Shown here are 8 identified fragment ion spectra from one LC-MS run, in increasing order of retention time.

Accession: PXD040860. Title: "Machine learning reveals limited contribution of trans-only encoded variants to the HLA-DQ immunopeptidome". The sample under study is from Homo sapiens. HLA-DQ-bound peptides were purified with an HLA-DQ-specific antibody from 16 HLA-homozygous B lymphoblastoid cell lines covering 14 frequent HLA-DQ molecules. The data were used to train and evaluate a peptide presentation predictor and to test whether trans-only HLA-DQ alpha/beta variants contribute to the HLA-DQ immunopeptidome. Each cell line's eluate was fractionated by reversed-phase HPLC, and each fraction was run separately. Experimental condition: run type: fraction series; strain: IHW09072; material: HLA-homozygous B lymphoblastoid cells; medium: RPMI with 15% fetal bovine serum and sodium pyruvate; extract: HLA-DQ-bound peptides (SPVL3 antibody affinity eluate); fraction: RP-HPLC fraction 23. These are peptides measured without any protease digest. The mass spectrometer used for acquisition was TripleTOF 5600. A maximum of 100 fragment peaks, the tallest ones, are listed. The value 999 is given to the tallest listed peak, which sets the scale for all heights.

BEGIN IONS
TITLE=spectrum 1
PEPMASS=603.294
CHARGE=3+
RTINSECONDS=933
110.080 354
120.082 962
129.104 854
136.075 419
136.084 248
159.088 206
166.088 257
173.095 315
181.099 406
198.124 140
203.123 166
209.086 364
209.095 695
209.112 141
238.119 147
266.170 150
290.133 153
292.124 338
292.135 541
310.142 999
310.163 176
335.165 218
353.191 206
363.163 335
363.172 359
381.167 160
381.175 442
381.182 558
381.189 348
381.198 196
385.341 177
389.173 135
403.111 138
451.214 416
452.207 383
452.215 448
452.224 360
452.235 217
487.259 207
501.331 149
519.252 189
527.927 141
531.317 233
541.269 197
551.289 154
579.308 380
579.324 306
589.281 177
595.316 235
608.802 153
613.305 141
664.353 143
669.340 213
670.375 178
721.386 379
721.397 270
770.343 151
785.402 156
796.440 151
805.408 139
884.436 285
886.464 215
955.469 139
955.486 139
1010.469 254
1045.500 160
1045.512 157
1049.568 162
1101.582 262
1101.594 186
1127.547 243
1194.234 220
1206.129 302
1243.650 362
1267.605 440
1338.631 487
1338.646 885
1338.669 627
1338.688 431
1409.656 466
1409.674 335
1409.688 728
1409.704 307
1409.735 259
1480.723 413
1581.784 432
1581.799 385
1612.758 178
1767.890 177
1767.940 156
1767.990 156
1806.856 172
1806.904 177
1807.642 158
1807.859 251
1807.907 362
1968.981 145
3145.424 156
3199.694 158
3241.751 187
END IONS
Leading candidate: EPTAAAM(ox)AYGLHKADVF
Confidence: high
Intensity explained: 31%
Fragment matches: b3-H2O at 310.142, immonium F at 120.082, y12 at 1338.646, y13 at 1409.688, b2-H2O at 209.095, b5-H2O at 452.215, b4-H2O at 381.175, y11 at 1267.605, y15 at 1581.784, immonium Y at 136.075, y4 at 451.214, y14 at 1480.723, y5 at 579.308, int. HKAD at 452.224, y1 at 166.088, precursor at 1807.859, y8 at 886.464, b6 at 541.269, y15 3+ at 527.927

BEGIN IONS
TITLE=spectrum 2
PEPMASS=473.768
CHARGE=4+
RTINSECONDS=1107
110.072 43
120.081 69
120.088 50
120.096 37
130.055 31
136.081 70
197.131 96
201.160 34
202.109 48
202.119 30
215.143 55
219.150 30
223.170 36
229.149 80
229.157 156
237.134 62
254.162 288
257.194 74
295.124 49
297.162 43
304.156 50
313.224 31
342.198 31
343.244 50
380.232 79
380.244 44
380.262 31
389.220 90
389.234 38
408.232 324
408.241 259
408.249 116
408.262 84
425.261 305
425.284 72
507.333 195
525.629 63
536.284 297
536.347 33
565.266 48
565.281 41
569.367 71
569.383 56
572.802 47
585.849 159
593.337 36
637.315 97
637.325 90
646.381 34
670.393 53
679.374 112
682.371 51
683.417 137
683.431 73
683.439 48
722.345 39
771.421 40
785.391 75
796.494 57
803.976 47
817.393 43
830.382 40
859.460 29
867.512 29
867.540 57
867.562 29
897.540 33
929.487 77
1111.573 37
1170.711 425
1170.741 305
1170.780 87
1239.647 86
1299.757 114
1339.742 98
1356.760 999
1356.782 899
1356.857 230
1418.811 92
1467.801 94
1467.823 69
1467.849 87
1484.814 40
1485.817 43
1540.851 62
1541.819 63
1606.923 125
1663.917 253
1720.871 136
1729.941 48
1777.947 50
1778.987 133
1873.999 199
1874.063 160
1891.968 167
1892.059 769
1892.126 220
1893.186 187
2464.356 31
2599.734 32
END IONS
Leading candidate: RPPGQGEFRALNARLPL
Confidence: high
Intensity explained: 39%
Fragment matches: y12 at 1356.782, precursor at 1892.059, y10 at 1170.711, b4 at 408.232, b5 at 536.284, b2 at 254.162, b15 at 1663.917, y10 2+ at 585.849, y2 at 229.157, y6 at 683.417, y11 at 1299.757, y12-NH3 at 1339.742, y13-NH3 at 1467.801, immonium F at 120.081, b2-NH3 at 237.134, y8 at 867.540, y7 at 796.494, y5 at 569.383, y13 13C at 1485.817, b6 2+ at 297.162, y13 at 1484.814, y14 2+ at 771.421, b7 at 722.345

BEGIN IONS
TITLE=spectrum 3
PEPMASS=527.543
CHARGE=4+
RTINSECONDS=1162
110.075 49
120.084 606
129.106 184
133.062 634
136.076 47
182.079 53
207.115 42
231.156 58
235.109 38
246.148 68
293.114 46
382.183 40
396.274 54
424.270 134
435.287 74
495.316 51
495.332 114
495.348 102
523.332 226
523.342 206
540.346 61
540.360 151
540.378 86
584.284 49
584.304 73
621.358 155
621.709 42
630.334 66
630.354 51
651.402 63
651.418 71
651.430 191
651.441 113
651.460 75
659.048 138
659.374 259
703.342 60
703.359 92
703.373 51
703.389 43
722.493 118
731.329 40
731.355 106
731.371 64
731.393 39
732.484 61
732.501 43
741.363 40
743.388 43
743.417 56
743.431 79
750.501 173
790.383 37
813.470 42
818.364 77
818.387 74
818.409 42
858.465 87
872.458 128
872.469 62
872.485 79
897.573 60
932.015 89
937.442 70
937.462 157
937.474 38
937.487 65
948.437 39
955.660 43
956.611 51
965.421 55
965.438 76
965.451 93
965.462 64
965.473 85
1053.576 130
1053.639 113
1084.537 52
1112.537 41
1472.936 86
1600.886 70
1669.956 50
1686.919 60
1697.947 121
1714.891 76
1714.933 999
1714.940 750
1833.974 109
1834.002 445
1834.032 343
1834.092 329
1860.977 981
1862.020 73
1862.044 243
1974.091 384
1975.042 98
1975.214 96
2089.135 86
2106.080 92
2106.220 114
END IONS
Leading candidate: RPVAVKVFSFANRQNFIN
Confidence: high
Intensity explained: 24%
Fragment matches: b15 at 1714.940, y1 at 133.062, a16 at 1834.032, b5 at 523.332, b6 at 651.430, b7 at 750.501, b17 3+ at 659.048, b4 at 424.270, b15-NH3 at 1697.947, int. PVAVK at 495.332, b16 at 1862.020, b14 at 1600.886, y2 at 246.148, b7-H2O at 732.484, b8 at 897.573, a4 at 396.274

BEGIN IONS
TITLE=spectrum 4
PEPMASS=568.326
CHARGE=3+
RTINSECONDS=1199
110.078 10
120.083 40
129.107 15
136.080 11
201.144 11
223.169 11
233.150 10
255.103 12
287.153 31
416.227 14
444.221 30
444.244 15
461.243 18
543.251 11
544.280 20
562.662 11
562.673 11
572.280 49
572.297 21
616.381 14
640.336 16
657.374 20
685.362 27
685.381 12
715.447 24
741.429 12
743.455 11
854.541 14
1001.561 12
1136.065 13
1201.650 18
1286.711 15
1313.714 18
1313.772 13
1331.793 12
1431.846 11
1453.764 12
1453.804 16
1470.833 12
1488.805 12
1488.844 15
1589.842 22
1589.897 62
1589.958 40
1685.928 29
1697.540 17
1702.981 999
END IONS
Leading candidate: RDTAQIFRVNLRTL
Confidence: fairly high
Intensity explained: 70%
Fragment matches: precursor at 1702.981, b5 at 572.280, immonium F at 120.083, b4 at 444.221, b6 at 685.362, y6 at 715.447, a6 at 657.374, b10 at 1201.650, b12-NH3 at 1453.804, a4 at 416.227, y5 at 616.381, y11-NH3 at 1313.772, b12 at 1470.833, y12 at 1431.846, y2 at 233.150

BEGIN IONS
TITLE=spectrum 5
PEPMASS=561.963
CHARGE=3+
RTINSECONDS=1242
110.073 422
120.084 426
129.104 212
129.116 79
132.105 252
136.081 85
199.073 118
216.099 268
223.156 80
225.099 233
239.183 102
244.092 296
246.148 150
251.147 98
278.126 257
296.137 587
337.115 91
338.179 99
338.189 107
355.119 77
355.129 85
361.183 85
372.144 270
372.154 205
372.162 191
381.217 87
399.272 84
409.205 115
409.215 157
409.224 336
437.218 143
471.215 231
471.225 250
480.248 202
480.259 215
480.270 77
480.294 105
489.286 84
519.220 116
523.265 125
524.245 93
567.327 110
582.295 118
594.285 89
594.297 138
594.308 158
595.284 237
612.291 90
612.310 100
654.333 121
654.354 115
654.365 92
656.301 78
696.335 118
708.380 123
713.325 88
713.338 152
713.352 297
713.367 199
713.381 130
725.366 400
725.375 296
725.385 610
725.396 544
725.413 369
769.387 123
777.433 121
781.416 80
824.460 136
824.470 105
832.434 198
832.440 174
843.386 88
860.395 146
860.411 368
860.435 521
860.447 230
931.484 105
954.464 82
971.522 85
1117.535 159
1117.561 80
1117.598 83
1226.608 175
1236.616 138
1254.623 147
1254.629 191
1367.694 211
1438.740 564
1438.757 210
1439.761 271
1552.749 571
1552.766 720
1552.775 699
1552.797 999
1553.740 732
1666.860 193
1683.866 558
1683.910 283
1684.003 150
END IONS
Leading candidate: NEQVKNFVASHIANI
Confidence: high
Intensity explained: 38%
Fragment matches: b14 at 1552.797, int. ASH at 296.137, b13 at 1438.740, precursor at 1683.866, y7 at 725.396, b7 at 860.435, immonium H at 110.073, b6 at 713.352, b2 at 244.092, a2 at 216.099, int. ASH-H2O at 278.126, b4 at 471.215, b12 at 1367.694, b3 at 372.154, b8 2+ at 480.248, a7 at 832.434, int. ASHI at 409.215, y2 at 246.148, b11 at 1254.623, b11-H2O at 1236.616, y8 at 824.460, y7-NH3 at 708.380, b5-NH3 at 582.295, b6-NH3 at 696.335, y6 at 654.354, y5 at 567.327, int. SHI at 338.179, b7-NH3 at 843.386, b3-NH3 at 355.129, int. NFV at 361.183, y9 at 971.522, b10 at 1117.561

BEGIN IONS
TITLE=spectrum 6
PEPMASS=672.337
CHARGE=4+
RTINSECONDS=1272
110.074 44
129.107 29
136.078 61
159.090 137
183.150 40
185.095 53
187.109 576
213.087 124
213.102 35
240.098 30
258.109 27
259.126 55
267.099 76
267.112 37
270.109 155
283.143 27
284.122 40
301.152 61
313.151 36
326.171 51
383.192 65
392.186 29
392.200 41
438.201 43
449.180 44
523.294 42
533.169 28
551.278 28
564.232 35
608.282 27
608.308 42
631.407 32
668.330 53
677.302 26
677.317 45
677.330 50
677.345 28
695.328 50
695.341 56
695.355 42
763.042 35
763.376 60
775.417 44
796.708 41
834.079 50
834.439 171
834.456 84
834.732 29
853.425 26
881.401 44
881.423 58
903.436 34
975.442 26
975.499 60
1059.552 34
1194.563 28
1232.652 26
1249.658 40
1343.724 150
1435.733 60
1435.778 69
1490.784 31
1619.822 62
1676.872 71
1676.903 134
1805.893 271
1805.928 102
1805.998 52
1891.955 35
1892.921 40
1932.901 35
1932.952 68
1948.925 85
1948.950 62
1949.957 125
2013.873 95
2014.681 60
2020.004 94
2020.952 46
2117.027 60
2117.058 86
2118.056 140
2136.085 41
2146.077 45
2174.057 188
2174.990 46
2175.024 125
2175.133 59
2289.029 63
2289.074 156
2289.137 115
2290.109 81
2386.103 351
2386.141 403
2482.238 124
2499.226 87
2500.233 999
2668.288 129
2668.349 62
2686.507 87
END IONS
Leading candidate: LPDGPAGSWEQLIQERRSHEVNPA
Confidence: fairly high
Intensity explained: 37%
Fragment matches: b22 at 2500.233, y2 at 187.109, int. PDG at 270.109, y18-H2O at 2118.056, immonium W at 159.090, b22-H2O at 2482.238, y15 at 1805.928, y14 at 1676.872, b4 at 383.192, y3 at 301.152, b20 3+ 13C at 763.376, y12 at 1435.733, b9 at 881.423, b8 at 695.341, b3 at 326.171, b8-H2O at 677.330, b22 3+ at 834.079, immonium H at 110.074, int. PDGPA at 438.201, b7 at 608.308, y18 at 2136.085, y3-NH3 at 284.122, a2 at 183.150, int. PAGS at 313.151, b20 3+ at 763.042, b6 at 551.278, a9 at 853.425

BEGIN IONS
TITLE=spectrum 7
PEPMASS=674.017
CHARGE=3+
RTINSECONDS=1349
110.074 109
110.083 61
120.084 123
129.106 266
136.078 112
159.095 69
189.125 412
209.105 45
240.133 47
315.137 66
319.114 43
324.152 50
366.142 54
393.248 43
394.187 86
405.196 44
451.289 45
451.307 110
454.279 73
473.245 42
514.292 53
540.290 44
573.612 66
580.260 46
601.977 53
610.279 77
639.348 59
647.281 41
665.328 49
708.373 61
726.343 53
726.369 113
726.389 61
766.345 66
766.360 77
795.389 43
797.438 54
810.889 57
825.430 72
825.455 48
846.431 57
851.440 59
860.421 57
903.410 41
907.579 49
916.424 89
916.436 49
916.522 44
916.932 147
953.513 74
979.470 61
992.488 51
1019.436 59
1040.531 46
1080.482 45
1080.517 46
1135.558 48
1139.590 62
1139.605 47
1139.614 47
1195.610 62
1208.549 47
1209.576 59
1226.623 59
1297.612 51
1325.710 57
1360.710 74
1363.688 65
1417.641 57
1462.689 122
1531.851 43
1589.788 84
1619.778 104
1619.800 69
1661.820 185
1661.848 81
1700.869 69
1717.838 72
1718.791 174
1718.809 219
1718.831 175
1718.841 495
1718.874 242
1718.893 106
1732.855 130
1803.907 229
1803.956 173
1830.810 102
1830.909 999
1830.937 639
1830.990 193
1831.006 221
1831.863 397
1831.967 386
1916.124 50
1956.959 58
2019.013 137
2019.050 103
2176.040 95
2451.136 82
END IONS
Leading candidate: VPKEGQSVQWWHAQGIIG
Confidence: fairly high
Intensity explained: 16%
Fragment matches: b15 at 1718.841, y2 at 189.125, b14 at 1661.820, b7 at 726.369, immonium H at 110.074, b9 at 953.513, y12-H2O at 1363.688, y10 at 1195.610, b10 at 1139.590, b7-H2O at 708.373, b6 at 639.348, b8 at 825.455

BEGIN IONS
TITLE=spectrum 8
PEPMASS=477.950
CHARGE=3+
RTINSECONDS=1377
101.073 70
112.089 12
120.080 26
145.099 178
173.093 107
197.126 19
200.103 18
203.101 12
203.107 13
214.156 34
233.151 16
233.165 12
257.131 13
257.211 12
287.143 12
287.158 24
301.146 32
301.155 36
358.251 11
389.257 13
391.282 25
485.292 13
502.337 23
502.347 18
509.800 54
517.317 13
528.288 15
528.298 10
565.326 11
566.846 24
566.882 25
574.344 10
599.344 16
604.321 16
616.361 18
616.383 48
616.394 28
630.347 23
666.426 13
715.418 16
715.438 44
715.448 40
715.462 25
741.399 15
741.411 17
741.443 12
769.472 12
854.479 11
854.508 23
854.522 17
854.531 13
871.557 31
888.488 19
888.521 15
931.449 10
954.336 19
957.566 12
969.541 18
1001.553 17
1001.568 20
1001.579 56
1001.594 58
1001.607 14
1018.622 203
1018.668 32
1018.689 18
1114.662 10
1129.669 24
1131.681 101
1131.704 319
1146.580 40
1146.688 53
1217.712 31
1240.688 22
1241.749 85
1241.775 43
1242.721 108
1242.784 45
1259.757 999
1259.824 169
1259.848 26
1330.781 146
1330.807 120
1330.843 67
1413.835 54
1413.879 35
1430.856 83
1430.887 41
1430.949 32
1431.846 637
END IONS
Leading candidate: TAQIFRVNLRTL
Confidence: high
Intensity explained: 62%
Fragment matches: y10 at 1259.757, precursor at 1431.846, y9 at 1131.704, y8 at 1018.622, a2 at 145.099, y11 at 1330.807, y10-NH3 at 1242.721, b2 at 173.093, y10-H2O at 1241.749, immonium Q at 101.073, y8-NH3 at 1001.594, y5 at 616.383, y6 at 715.448, b3 at 301.155, y7 at 871.557, immonium F at 120.080, y4 at 502.337, int. AQ at 200.103, y7-NH3 at 854.522, y2 at 233.151, y3 at 389.257, immonium R-NH3 at 112.089, y9-NH3 at 1114.662